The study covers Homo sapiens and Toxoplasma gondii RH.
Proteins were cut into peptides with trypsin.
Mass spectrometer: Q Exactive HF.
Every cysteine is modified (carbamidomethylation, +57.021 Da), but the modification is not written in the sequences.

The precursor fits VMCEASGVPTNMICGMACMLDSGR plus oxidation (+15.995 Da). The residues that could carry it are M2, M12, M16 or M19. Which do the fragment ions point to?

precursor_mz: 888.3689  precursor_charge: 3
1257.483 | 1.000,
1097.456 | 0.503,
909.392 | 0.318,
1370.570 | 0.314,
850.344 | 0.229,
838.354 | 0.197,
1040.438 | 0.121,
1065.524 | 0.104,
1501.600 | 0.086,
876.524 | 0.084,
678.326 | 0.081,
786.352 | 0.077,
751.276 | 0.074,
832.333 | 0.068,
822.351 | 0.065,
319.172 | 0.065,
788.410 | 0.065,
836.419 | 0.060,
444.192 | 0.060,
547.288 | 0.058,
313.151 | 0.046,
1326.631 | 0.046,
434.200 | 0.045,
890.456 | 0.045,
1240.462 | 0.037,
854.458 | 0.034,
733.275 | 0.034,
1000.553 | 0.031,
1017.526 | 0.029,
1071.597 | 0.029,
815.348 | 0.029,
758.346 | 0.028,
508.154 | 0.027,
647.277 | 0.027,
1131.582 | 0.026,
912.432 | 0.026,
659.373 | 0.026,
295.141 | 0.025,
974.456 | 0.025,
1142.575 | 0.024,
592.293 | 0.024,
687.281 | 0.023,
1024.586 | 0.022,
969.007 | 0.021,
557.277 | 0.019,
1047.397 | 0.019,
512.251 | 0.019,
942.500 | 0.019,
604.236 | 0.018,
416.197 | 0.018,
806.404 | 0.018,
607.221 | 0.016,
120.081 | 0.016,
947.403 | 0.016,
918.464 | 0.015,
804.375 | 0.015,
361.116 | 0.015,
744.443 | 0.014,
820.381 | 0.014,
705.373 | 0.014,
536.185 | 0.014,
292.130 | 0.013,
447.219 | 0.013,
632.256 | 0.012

With the modification on M2 there is a fit to b7 at 751.276, b8 at 850.344 and y13 at 1501.600; with it on M12 there is not. Take y10 at 1097.456, y11 at 1257.483 and y12 at 1370.570: this evidence fits M2 and not M16. There is a fit between y8 at 909.392, y10 at 1097.456 and y11 at 1257.483 and M2, and none between y8 at 909.392, y10 at 1097.456 and y11 at 1257.483 and M19. Site: M2. Peptide: VM[Oxidation]CEASGVPTNMICGMACMLDSGR.

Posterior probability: 0.99
Ions assigned: 319.172 (y3), 434.200 (y4), 547.288 (y5), 678.326 (y6), 838.354 (y7), 909.392 (y8), 1040.438 (y9), 1097.456 (y10), 1257.483 (y11), 1370.570 (y12), 1501.600 (y13), 536.185 (b4), 607.221 (b5), 751.276 (b7), 850.344 (b8), 947.403 (b9), 1240.462 (y11-NH3), 687.281 (b7-CH4SO), 832.333 (b8-H2O), 822.351 (a8), 295.141 (int PTN-H2O), 313.151 (int PTN), 361.116 (int CEA), 444.192 (int PTNM), 508.154 (int M[Oxidation]CEA), 557.277 (int PTNMI)
Probable second peptide in the scan: SGFEPASLKEEVGEEAIVELVENGK (3+), giving 292.130 (b3), 447.219 (y4), 659.373 (y6), 788.410 (y7)